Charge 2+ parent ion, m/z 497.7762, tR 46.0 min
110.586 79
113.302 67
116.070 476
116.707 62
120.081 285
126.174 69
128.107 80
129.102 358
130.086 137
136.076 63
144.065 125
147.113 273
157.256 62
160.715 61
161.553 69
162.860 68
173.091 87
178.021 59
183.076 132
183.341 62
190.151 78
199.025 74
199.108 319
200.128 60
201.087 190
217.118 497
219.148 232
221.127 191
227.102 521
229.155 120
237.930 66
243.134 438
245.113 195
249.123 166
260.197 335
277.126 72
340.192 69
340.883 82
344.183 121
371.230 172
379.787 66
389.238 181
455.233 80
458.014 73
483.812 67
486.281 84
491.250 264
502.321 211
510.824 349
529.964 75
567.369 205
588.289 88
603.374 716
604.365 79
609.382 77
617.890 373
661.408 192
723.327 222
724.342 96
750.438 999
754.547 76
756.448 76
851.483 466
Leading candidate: [+42.0106]-TTFTIEIK, secure, 99%
Calculated monoisotopic mass: 993.5383 Da
Mass error: -0.4 ppm
Backbone bonds with an ion: 7 of 7
Protein's organism: Homo sapiens
Measured neutral mass: 993.538 Da
Residues whose order the peaks leave open: none
Fragment assignments:
110.586 79 n/a
113.302 67 n/a
116.070 476 a1
116.707 62 n/a
120.081 285 immonium F
126.174 69 n/a
128.107 80 n/a
129.102 358 y1-H2O
130.086 137 y1-NH3
136.076 63 n/a
144.065 125 b1
147.113 273 y1
157.256 62 n/a
160.715 61 n/a
161.553 69 n/a
162.860 68 n/a
173.091 87 n/a
178.021 59 n/a
183.076 132 n/a
183.341 62 n/a
190.151 78 n/a
199.025 74 n/a
199.108 319 n/a
200.128 60 n/a
201.087 190 n/a
217.118 497 a2
219.148 232 n/a
221.127 191 int(TF-CO)
227.102 521 b2-H2O
229.155 120 n/a
237.930 66 n/a
243.134 438 int(IE)
245.113 195 b2
249.123 166 int(TF)
260.197 335 y2
277.126 72 n/a
340.192 69 n/a
340.883 82 n/a
344.183 121 int(TIE)
371.230 172 y3-H2O
379.787 66 n/a
389.238 181 y3
455.233 80 n/a
458.014 73 n/a
483.812 67 n/a
486.281 84 n/a
491.250 264 int(FTIE)
502.321 211 y4
510.824 349 n/a
529.964 75 n/a
567.369 205 n/a
588.289 88 n/a
603.374 716 y5
604.365 79 n/a
609.382 77 n/a
617.890 373 n/a
661.408 192 n/a
723.327 222 n/a
724.342 96 n/a
750.438 999 y6
754.547 76 n/a
756.448 76 n/a
851.483 466 y7

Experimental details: The sample comes from Homo sapiens. Cleaved with trypsin. Fragmentation mode: HCD.